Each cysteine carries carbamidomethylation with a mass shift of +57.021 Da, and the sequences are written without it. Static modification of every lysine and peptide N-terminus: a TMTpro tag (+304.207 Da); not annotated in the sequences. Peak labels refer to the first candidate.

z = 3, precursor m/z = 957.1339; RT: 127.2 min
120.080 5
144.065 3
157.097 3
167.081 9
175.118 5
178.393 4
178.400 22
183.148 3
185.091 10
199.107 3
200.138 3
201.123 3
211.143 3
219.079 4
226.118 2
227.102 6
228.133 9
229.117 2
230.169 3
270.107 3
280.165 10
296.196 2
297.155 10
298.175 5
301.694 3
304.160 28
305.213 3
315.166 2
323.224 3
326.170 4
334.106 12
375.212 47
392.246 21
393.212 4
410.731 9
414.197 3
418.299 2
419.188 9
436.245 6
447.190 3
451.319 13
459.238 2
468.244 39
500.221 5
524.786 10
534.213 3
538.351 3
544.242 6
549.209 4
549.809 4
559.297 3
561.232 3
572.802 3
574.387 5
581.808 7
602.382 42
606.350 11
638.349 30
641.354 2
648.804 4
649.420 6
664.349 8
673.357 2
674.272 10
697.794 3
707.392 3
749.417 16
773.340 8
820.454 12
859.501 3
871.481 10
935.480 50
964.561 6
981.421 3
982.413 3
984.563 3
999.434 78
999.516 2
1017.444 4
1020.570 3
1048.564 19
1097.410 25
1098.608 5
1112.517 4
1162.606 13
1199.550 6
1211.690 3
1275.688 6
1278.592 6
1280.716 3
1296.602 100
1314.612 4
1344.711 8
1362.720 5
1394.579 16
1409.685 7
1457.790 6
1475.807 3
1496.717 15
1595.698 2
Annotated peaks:
157.10: int PS-CO
167.08: int PS-H2O
175.12: y1
183.15: int PI-CO
185.09: int PS
199.11: int PE-CO
200.14: int LN-CO
201.12: int LS
211.14: int PI
219.08: int M(ox)A
227.10: int PE
228.13: int LN
229.12: int DL
280.17: int SLP-H2O
297.16: int NLS-H2O
298.18: int SLP
304.16: y2
305.21: tag ion
315.17: int NLS
326.17: int PEV
334.11: int M(ox)AD
392.25: b1
414.20: int ADLN
419.19: y3
447.19: int IM(ox)AD
500.22: y9-H3PO4(2+)
534.21: y4
544.24: int PIM(ox)AD
549.21: y9(2+)
574.39: a3
602.38: b3
648.80: y12-H3PO4(2+)
674.27: y6-H3PO4
697.79: y12(2+)
749.42: b4
773.34: y7-H3PO4
820.45: b5
871.48: b6-CH4SO
935.48: b6
984.56: b7-CH4SO
999.43: y9-H3PO4
1020.57: a7
1048.56: b7
1097.41: y9
1098.61: b8-CH4SO
1112.52: y10-H3PO4
1162.61: b8
1199.55: y11-H3PO4
1211.69: b9-CH4SO
1275.69: b9
1296.60: y12-H3PO4
1344.71: b10-H2O
1362.72: b10
1394.58: y12
1409.69: y13-H3PO4
1457.79: b11-H2O
1475.81: b11
1496.72: y14-H3PO4
Ranked matches:
* SPIM(ox)ADLNLSLPSIPEVAS(ph)DDER (confidence 99%)
Modified residues: oxidation on M4 and phosphorylation on S19; Molecular formula: C113[13C]7H199N28[15N]2O46PS; Calculated mass: 2868.3789 Da; Mass error: +0.4 ppm; Matched intensity: 69%; Protein: Rab11 family-interacting protein 1 (RAB11FIP1, Q6WKZ4); Protein positions: 949-971; Organism: Homo sapiens; Neutral mass: 2868.380 Da; Stretches of unproven order: P2-I3, P12-I14, P15-S19

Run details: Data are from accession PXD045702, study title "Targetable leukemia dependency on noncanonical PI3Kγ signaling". The sample derives from Homo sapiens. Recorded for this sample: extract: phosphopeptide enrichment (Fe-NTA). The proteins were cleaved with trypsin. Data were collected with HCD fragmentation on Orbitrap Fusion Lumos.